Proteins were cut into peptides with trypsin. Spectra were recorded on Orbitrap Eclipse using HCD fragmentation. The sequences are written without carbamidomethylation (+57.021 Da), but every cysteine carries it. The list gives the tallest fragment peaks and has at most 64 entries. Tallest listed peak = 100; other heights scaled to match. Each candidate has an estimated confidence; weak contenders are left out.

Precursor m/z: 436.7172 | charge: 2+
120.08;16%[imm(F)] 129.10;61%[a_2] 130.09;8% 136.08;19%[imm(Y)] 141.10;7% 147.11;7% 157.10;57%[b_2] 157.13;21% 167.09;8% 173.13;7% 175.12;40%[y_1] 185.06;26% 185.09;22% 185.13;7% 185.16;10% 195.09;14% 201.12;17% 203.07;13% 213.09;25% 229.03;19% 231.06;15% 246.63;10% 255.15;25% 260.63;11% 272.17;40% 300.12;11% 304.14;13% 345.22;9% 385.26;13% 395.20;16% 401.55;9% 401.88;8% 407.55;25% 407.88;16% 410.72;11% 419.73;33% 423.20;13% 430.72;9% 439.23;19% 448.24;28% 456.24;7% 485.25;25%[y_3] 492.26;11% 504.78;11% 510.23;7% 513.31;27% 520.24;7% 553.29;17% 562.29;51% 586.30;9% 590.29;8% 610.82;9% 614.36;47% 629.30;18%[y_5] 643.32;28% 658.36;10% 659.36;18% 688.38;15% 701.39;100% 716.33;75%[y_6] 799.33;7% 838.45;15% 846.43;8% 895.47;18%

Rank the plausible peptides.
GVSGSYFR, probability 90%
Likely co-fragmented peptide: SPDLGHSTQIPR (3+), giving b_2 185.09, y_2 272.17, b_3 300.12, y_3 385.26, y_4 513.31, y_5 614.36, y_6 701.39, y_7 838.45, y_8 895.47